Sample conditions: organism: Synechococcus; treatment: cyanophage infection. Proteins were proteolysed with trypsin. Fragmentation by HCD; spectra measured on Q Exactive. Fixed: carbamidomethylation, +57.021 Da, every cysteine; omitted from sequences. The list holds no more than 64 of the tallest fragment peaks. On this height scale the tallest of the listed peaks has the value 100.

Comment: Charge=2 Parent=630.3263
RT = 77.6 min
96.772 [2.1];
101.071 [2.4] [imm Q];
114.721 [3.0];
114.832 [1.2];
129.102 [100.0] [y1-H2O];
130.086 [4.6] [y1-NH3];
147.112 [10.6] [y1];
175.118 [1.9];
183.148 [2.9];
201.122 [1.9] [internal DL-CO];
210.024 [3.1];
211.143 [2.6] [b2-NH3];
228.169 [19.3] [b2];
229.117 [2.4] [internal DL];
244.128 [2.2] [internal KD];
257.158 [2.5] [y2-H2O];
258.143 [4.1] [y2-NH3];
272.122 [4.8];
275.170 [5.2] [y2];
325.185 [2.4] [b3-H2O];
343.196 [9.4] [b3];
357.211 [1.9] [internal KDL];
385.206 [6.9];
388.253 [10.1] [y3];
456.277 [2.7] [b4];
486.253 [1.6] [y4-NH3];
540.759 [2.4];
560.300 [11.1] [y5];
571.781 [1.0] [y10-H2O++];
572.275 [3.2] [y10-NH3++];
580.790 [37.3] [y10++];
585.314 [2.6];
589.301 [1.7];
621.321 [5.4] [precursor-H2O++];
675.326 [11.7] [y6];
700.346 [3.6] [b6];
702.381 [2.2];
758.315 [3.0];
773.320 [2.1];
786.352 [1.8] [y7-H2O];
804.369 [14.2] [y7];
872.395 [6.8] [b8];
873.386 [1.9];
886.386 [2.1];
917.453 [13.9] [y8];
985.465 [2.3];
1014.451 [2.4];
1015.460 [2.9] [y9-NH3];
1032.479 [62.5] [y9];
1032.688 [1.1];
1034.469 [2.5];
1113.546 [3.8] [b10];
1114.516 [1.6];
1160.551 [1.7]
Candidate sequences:
- VKDLEDGDLQK (99%)
Modifications: none; Formula: C53H90N14O21; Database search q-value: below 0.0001; Order not shown by the fragments: G7-D8